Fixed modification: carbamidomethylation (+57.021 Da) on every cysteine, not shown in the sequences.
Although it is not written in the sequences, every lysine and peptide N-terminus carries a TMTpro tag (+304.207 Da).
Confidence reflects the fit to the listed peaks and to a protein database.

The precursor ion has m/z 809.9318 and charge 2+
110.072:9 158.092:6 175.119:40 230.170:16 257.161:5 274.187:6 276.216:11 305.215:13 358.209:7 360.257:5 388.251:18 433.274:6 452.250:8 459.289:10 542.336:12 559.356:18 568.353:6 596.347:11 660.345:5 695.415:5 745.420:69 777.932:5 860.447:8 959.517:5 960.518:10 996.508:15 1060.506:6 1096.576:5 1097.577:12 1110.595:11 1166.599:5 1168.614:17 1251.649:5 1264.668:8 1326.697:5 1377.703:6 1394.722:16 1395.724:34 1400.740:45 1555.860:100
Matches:
* M(ox)AHVDGELATVR (99%)
PTMs: oxidation on M1
Chemical formula: C62[13C]7H116N18[15N]2O22S
Precursor mass error: +1.3 ppm
Backbone bonds with an ion: 8 of 11
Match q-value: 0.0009
Organism: Homo sapiens
Precursor neutral mass: 1617.849 Da
Order not shown by the fragments: G6-E7, L8-T10
Annotated peaks: 110.072 -> imm(H), 158.092 -> y1-NH3, 175.119 -> y1, 257.161 -> y2-NH3, 274.187 -> y2, 305.215 -> tag ion, 358.209 -> y3-NH3, 452.250 -> b1, 459.289 -> b2-CH4SO, 559.356 -> y5, 596.347 -> b3-CH4SO, 660.345 -> b3, 695.415 -> b4-CH4SO, 745.420 -> y7, 777.932 -> precursor-CH4SO 2+, 860.447 -> y8, 959.517 -> y9, 996.508 -> b7-CH4SO, 1060.506 -> b7, 1096.576 -> y10

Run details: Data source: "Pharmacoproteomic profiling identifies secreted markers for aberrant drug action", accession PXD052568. Origin (species): Homo sapiens. The sample: strain: HepaRG. The digest was prepared with trypsin.